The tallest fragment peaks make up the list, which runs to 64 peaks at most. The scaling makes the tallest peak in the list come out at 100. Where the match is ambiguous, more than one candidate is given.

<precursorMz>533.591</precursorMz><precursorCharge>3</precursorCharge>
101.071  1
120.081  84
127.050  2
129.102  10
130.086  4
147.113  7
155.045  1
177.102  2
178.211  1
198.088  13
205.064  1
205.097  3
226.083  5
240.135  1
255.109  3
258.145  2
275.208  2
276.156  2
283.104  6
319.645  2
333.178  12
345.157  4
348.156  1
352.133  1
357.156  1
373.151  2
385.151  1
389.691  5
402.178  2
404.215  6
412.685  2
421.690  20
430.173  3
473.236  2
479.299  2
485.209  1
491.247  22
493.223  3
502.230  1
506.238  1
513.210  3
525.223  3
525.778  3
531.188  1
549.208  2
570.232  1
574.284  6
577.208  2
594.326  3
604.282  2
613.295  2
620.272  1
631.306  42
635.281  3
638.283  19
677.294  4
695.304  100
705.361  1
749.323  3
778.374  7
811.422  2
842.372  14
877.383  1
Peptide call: unassigned
Measured neutral mass: 1597.751 Da

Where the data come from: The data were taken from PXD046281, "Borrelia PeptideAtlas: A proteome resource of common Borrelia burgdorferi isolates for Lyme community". The sample comes from Borreliella burgdorferi. Sample details: run type: fraction series; strain: B31-5A4; extract: total proteome, high pH reversed-phase fractionation; fraction: fraction 9.